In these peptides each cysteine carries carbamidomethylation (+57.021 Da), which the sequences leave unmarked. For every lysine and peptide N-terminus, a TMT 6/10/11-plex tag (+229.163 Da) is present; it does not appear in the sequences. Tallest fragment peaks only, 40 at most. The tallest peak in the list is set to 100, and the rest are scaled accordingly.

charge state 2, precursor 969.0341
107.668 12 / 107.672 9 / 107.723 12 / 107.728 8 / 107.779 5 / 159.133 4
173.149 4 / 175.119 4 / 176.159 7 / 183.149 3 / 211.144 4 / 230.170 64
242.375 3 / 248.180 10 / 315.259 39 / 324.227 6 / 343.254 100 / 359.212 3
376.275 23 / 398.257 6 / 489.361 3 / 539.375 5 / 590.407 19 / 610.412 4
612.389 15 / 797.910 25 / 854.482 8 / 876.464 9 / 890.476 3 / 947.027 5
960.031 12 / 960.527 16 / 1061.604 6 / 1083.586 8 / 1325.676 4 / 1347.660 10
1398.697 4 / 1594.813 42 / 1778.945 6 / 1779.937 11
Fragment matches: 376.275 = y1 +K, 489.361 = y2 +I, 590.407 = y3 +T, 1083.586 = y7, 1398.697 = y10 +AED, 1594.813 = y12 +PV, 797.910 = y12 2+, 343.254 = b1 +L, 539.375 = b3 +PV, 610.412 = b4 +A, 854.482 = b6 +ED, 1347.660 = b10, 315.259 = a1, 960.031 = p-H2O 2+, 960.527 = p-NH3 2+, 230.170 = tag ion
Candidate peptides:
1. LPVAEDELNDTIK and a sodium ion in place of a proton (+21.982 Da), position not fixed by the fragments (90%)
Precursor neutral mass: 1936.054 Da

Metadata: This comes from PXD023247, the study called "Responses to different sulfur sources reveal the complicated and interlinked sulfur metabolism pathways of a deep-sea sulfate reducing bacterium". Sample origin: Oceanidesulfovibrio marinus. Sample conditions: run type: fraction series; strain: CS1; material: cells. The proteins underwent trypsin digestion. Instrument: Q Exactive Plus, HCD.